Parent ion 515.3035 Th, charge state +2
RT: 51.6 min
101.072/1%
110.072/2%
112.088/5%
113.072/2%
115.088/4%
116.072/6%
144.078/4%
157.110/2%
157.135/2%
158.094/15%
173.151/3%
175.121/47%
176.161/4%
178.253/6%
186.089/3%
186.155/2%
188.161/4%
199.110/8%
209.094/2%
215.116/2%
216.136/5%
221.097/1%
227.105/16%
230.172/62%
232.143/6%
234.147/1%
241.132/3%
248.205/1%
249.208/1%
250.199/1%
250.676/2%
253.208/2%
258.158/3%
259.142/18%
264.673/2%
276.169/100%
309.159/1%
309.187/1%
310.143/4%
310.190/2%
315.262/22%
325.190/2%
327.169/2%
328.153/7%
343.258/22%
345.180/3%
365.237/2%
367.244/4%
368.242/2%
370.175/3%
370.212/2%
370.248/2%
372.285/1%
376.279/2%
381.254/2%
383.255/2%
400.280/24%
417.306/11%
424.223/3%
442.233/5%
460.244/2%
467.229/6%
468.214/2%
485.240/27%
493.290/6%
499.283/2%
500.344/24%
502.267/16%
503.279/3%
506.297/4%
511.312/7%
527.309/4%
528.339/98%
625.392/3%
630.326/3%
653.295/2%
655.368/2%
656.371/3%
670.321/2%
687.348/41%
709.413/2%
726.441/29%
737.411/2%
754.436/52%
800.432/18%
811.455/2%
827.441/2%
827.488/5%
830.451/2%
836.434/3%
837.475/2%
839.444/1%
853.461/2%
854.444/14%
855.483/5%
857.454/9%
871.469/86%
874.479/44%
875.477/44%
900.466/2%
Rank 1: (tmt)-IGQPETR [99%]
Formula: C41[13C]4H77N12[15N]O14
Mass error: +10.4 ppm
Intensity explained: 64%
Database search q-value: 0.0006
Protein match: 4Fe-4S ferredoxin-type domain-containing protein (Dhaf_4528, B8FWN1)
Location: 41-47
Neutral mass: 1028.592 Da
Order not fixed by the main ion series: none
Explained peaks:
- 101.072: imm. Q
- 112.088: imm. R-NH3
- 157.110: y1-H2O
- 158.094: y1-NH3
- 175.121: y1
- 186.089: int GQ
- 199.110: int PE-CO
- 209.094: int PE-H2O
- 227.105: int PE
- 230.172: whole tag
- 258.158: y2-H2O
- 259.142: y2-NH3
- 276.169: y2
- 310.143: int PET-H2O
- 315.262: a1
- 328.153: int PET
- 343.258: b1
- 372.285: a2
- 400.280: b2
- 485.240: y4-NH3
- 500.344: a3
- 502.267: y4
- 506.297: parent-H2O++
- 511.312: b3-NH3
- 528.339: b3
- 625.392: b4
- 630.326: y5
- 670.321: y6-NH3
- 687.348: y6
- 726.441: a5
- 737.411: b5-NH3
- 754.436: b5
- 827.488: a6
- 837.475: b6-H2O
- 855.483: b6

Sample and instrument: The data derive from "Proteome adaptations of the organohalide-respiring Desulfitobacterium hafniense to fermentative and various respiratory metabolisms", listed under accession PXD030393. Source organism: Desulfitobacterium hafniense DCB-2. Experimental condition: strain: DCB-2; material: cells; extract: OFF-Gel peptide fraction; fraction: 06. Proteins were digested with trypsin. Peptides were fragmented with HCD and the spectra were recorded on Orbitrap Fusion Lumos.